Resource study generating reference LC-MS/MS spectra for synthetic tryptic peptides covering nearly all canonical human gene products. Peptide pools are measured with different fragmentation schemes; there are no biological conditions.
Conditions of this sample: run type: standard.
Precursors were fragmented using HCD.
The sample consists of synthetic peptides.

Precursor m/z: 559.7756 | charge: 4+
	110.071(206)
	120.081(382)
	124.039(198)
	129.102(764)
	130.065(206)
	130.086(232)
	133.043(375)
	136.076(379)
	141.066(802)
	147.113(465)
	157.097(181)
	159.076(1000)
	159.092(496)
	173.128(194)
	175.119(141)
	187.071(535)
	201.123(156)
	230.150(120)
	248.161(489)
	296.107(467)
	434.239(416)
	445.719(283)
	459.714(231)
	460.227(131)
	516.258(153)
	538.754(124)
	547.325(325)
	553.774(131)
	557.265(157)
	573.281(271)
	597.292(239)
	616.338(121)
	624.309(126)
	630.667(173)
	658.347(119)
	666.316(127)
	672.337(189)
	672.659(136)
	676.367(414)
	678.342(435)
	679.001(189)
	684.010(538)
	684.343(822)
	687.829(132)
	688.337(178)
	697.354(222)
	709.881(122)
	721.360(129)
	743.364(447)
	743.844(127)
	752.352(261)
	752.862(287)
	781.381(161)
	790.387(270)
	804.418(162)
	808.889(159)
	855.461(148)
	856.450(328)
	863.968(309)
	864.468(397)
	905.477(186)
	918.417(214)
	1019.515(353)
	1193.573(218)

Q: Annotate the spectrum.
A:
m/z 110.07: Imm-H
m/z 129.10: y1-H2O
m/z 130.09: y1-NH3
m/z 133.04: Imm-C(cam)
m/z 136.08: Imm-Y
m/z 147.11: y1
m/z 159.08: a2
m/z 159.09: Imm-W
m/z 187.07: b2
m/z 230.15: y2-H2O
m/z 248.16: y2
m/z 434.24: y3
m/z 547.33: y4
m/z 630.67: y15³⁺
m/z 666.32: b11²⁺
m/z 676.37: y5
m/z 684.01: y16³⁺
m/z 684.34: y16³⁺ iso1
m/z 804.42: y6
m/z 855.46: y14-NH3²⁺
m/z 863.97: y14²⁺
m/z 864.47: y14²⁺ iso1
m/z 905.48: y7
m/z 1019.52: y8

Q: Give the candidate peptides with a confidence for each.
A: GEC(cam)YSIRTHLNTQELWTK
Assignment confidence: confident
Other possibilities: -

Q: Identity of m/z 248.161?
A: The peak at m/z 248.161 belongs to y2, i.e. the last 2 residues (TK), charge 1+.

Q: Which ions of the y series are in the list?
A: y1, y2, y3, y4, y5, y6, y7, y8, y14, y15 and y16.

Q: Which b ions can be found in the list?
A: b2 and b11.

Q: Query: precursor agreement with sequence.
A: Against the calculated m/z of 559.7758, the error is -0.4 ppm.